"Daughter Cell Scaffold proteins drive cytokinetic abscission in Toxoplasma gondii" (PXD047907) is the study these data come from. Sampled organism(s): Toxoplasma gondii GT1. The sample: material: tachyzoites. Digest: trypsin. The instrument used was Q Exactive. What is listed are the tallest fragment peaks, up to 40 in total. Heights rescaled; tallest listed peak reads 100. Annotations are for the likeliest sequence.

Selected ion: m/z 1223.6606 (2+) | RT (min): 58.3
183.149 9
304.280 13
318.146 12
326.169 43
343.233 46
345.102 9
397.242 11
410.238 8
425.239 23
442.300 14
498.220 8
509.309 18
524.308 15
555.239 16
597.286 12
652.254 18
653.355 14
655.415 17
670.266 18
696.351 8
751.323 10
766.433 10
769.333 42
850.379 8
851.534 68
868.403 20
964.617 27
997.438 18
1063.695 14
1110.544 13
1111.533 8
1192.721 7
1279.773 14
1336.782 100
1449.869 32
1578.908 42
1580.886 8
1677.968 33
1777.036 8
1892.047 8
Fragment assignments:
y3 343.233
y4 442.300
y7 655.415
y9 851.534
y10 964.617
y11 1063.695
y12 1192.721
y13 1279.773
y14 1336.782
y15 1449.869
y16 1578.908
y17 1677.968
y18 1777.036
y19 1892.047
b4 345.102
b6 555.239
b7 670.266
b8 769.333
b9 868.403
b10 997.438
b11 1110.544
b7-H2O 652.254
b8-H2O 751.323
b9-H2O 850.379
int. DPL 326.169
int. PVGGV 410.238
int. PLDV 425.239
int. PVGGVV 509.309
int. PLDVV 524.308
Sequence: GDGDPLDVVEIGSEVLPVGGVVPVK
Assignment confidence: high
PTMs: none
Molecular formula: C109H180N26O37
Precursor error: +2.6 ppm
Intensity explained: 86%
Cleavages seen: 15 of 24
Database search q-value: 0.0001
Protein: inorganic diphosphatase (TGGT1_283830, S7W2U3)
Position in protein: 306-330
Taxon: Toxoplasma gondii
Neutral mass: 2445.307 Da
Order not shown by the fragments: G1-D4, P5-L6, P17-V18, G19-V21, P23-K25